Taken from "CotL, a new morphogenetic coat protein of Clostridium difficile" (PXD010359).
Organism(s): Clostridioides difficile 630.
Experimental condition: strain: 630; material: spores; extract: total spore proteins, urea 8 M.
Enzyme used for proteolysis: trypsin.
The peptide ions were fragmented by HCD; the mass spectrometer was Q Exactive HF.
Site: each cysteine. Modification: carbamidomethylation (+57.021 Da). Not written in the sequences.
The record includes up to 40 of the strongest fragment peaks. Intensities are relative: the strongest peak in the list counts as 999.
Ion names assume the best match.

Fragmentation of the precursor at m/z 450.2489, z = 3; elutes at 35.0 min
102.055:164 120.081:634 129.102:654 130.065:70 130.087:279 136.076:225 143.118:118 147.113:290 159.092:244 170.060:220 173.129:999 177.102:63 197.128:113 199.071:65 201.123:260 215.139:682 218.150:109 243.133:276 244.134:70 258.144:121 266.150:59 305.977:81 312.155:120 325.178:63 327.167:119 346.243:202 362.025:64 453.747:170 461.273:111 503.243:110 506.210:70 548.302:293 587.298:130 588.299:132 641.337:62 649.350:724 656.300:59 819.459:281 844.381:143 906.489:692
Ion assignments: y1 +K 147.11; y2 +A 218.15; y3 +K 346.24; y4 +D 461.27; y5 +S 548.30; y6 +T 649.35; y6 2+ 325.18; y8 +GI 819.46; y9 +S 906.49; y9 2+ 453.75; b2 +LE 243.13; b6 587.30; y1-H2O 129.10; y1-NH3 130.09; y2-NH3 201.12; b3-H2O 312.16; a2 215.14; int. ISG 258.14; imm(E) 102.06
Assignment: LESISGITSDKAK
Estimated confidence: 0.99
Next best: none close
Error: +0.2 ppm
Cleavages seen: 10 of 12
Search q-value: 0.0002
From protein: Ribonuclease Y (rny, Q18BJ3)
Residues: 137-149
Taxon: Clostridioides difficile
Neutral mass: 1347.725 Da
Stretches of unproven order: L1-E2, S3-I4